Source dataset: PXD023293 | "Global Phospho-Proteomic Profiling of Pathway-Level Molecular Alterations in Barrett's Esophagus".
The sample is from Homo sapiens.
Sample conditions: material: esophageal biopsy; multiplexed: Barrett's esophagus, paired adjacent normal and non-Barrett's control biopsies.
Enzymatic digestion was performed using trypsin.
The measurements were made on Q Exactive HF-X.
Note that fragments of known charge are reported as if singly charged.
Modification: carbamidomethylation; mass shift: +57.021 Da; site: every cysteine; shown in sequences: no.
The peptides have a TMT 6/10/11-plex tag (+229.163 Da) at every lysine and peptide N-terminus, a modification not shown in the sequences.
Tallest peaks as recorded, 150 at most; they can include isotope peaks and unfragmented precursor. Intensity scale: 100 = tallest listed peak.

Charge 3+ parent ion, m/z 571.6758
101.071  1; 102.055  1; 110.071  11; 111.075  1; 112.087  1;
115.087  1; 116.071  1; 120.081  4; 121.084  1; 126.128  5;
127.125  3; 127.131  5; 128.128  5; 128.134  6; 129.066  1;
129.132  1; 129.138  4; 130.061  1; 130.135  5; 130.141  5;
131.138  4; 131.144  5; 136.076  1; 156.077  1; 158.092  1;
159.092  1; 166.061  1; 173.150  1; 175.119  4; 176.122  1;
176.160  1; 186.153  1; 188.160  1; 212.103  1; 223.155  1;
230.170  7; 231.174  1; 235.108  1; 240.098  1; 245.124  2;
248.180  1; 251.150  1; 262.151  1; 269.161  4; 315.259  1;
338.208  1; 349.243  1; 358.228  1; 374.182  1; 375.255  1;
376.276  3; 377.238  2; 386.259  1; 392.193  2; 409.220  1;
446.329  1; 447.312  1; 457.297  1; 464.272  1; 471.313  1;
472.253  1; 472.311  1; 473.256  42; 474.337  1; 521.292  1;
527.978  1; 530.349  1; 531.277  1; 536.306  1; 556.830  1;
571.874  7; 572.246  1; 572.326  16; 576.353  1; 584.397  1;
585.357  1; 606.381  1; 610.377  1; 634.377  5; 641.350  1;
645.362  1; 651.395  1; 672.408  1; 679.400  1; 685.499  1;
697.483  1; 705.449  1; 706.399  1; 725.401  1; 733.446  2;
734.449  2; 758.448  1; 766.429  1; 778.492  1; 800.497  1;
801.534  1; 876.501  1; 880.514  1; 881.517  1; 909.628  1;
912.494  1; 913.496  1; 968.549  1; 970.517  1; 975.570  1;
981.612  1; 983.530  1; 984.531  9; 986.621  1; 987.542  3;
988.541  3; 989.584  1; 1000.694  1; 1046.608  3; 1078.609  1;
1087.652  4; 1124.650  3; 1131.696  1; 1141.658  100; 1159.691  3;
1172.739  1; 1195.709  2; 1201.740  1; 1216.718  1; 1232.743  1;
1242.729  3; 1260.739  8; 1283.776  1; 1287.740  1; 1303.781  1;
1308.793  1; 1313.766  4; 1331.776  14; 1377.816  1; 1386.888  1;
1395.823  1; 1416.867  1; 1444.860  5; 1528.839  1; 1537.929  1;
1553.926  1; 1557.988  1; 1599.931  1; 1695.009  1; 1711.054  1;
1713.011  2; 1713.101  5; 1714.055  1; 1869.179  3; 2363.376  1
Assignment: CKELGITALHI [secure]
Calculated monoisotopic mass: 1712.0061 Da; Precursor error: -0.3 ppm; Bond coverage: 7 of 10; Order not fixed by the main ion series: C1-E3, H10-I11
Fragment ions: 102.055 Imm-E, 110.071 Imm-H, 111.075 Imm-H 13C, 126.128 reporter ion, 127.125 reporter ion, 127.131 reporter ion, 128.128 reporter ion, 128.134 reporter ion, 129.132 reporter ion, 129.138 reporter ion, 130.135 reporter ion, 130.141 reporter ion, 131.138 reporter ion, 131.144 reporter ion, 230.170 intact tag, 231.174 intact tag 13C, 251.150 y2-H2O, 269.161 y2, 876.501 b3, 989.584 b4, 1046.608 b5, 1131.696 a6, 1159.691 b6, 1232.743 a7, 1242.729 b7-H2O, 1260.739 b7, 1303.781 a8, 1313.766 b8-H2O, 1331.776 b8, 1416.867 a9, 1444.860 b9, 1713.011 precursor